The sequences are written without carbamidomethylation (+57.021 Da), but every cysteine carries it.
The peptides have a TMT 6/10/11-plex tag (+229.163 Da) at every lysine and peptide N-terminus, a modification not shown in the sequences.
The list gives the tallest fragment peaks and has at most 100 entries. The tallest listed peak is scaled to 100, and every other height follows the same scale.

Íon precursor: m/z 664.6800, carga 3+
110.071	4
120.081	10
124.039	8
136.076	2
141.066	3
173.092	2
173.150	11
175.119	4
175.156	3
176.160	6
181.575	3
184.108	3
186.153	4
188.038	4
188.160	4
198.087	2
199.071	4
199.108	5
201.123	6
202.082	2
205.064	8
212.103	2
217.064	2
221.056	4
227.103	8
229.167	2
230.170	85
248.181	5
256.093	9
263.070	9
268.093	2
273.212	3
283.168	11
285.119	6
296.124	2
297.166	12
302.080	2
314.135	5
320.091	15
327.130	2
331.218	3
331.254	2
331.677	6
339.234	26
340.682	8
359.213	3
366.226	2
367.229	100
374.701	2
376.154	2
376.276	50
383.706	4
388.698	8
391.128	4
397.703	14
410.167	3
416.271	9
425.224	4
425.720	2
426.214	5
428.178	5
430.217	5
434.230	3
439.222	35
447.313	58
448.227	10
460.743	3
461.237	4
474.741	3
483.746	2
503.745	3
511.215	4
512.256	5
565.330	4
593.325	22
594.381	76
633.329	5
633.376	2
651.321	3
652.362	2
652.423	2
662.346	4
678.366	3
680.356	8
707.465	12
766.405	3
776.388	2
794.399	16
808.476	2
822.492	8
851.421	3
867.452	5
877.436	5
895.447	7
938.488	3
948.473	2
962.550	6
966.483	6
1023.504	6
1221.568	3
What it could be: {"HPESNTAGM[Oxidation]DIFAK": "99%"}
Mods: oxidation on M9; Chemical formula: C81[13C]8H140N20[15N]2O27S; Calculated mass: 1991.0188 Da; Mass error: -0.3 ppm; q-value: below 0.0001; Protein match: Chloride intracellular channel protein 4 (Clic4, Q9QYB1); Residues: 111-124; Measured neutral mass: 1991.018 Da
Fragment assignments: H immonium 110.071, F immonium 120.081, int(TA) 173.092, int(PE-28) 199.108, int(SN) 202.082, int(GM[Oxidation]) 205.064, int(PE) 227.103, whole tag 230.170, int(M[Oxidation]D) 263.070, int(PES-18) 296.124, b3^2 297.166, int(PES) 314.135, int(GM[Oxidation]D) 320.091, b4-18^2 331.677, a1 339.234, b4^2 340.682, b1 367.229, int(M[Oxidation]DI) 376.154, y1 376.276, b5-18^2 388.698, int(AGM[Oxidation]D) 391.128, b5^2 397.703, int(PESN) 428.178, b6-18^2 439.222, y2 447.313, b6^2 448.227, b7-18^2 474.741, b7^2 483.746, b8-17^2 503.745, b8^2 512.256, a3 565.330, b3 593.325, y3 594.381, a4 652.362, b4-18 662.346, b4 680.356, y4 707.465, a5 766.405, b5-18 776.388, b5 794.399, y5 822.492, a6 867.452, b6-18 877.436, b6 895.447, a7 938.488, b7-18 948.473, y7-64 962.550, b7 966.483, b8 1023.504, b10-64 1221.568

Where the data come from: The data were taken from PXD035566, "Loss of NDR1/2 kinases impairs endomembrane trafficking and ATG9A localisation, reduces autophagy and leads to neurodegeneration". The sample analysed here came from Mus musculus. Sample conditions: strain: C57BL/6J background; material: hippocampus; time: postnatal day 20; extract: total proteome (phospho-enrichment flow-through), high-pH reversed-phase fraction; tmt mix: 5 control and 5 Ndr1/2 double knockout hippocampi; fraction: high-pH fraction 4. Protein digestion was performed with trypsin. The measurements used Orbitrap Eclipse as the mass spectrometer and HCD for fragmentation.